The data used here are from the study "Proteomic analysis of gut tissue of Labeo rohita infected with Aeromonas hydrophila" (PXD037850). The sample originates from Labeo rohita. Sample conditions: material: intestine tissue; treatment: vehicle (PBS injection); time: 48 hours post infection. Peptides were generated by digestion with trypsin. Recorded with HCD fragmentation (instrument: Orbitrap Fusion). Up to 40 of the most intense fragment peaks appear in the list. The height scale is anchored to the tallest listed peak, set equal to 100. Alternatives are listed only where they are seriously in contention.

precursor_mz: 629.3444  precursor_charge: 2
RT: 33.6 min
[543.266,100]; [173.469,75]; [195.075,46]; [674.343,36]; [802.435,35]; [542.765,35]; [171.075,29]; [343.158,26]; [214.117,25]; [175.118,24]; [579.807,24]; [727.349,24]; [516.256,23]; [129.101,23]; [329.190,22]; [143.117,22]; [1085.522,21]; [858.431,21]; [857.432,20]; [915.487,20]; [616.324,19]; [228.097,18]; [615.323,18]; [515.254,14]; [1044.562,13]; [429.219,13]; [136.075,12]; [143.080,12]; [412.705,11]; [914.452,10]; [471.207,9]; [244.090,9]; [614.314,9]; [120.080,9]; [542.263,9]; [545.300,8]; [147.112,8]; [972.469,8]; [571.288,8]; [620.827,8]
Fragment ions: 175.118 -> y1 +R, 545.300 -> y4 +ELQ, 674.343 -> y5 +E, 802.435 -> y6 +K, 1044.562 -> y8 +EL, 579.807 -> y9^2 +N, 214.117 -> b2 +VN, 343.158 -> b3 +E, 571.288 -> y9-NH3^2, 412.705 -> b7-H2O^2, 620.827 -> precursor-NH3^2
Rank 1: VNELKEELQR
Estimated probability: 0.99
Molecular formula: C53H92N16O19; Bonds covered: 7 of 9